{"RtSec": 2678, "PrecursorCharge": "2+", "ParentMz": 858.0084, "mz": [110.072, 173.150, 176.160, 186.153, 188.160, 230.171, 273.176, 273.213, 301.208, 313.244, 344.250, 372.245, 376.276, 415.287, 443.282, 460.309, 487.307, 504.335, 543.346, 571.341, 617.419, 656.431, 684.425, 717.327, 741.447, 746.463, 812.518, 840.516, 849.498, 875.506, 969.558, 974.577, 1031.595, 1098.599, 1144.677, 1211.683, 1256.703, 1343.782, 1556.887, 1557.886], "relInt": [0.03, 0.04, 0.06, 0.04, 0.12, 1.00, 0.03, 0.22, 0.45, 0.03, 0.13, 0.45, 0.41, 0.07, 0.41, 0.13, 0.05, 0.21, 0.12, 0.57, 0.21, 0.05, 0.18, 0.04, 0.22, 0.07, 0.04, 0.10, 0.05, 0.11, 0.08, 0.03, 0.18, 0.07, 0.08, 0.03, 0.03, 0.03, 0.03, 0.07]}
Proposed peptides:
1) (+229.16)-AAAQLGVEELQK(+229.16) (0.99)
PTMs: a TMT 6/10/11-plex tag on the N-terminus and a TMT 6/10/11-plex tag on K12
Formula: C70[13C]8H133N17[15N]2O23
Bonds covered: 11 of 11
Protein match: Golgin subfamily A member 2 (Golga2, Q921M4)
Species: Mus musculus
Precursor neutral mass: 1714.002 Da
Order taken from the database: none
Peaks accounted for: 230.171 [tag ion]; 273.213 [a1]; 301.208 [b1]; 344.250 [a2]; 372.245 [b2]; 376.276 [y1]; 415.287 [a3]; 443.282 [b3]; 487.307 [y2-NH3]; 504.335 [y2]; 543.346 [a4]; 571.341 [b4]; 617.419 [y3]; 656.431 [a5]; 684.425 [b5]; 741.447 [b6]; 746.463 [y4]; 812.518 [a7]; 840.516 [b7]; 849.498 [prec-NH3++]; 875.506 [y5]; 969.558 [b8]; 974.577 [y6]; 1031.595 [y7]; 1098.599 [b9]; 1144.677 [y8]; 1211.683 [b10]; 1343.782 [y10]

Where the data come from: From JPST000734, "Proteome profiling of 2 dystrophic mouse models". Species sampled: Mus musculus. The sample: strain: C57BL/6 background; material: tibialis anterior muscle; health: mixed: healthy and Duchenne muscular dystrophy models; time: 16 weeks of age; multiplexed genotypes: wild type, mdx, mdx52 (3 mice each); fraction: IEF fraction 55. Proteins were digested with trypsin. The fragmentation method was HCD, and the measurements were made on Q Exactive.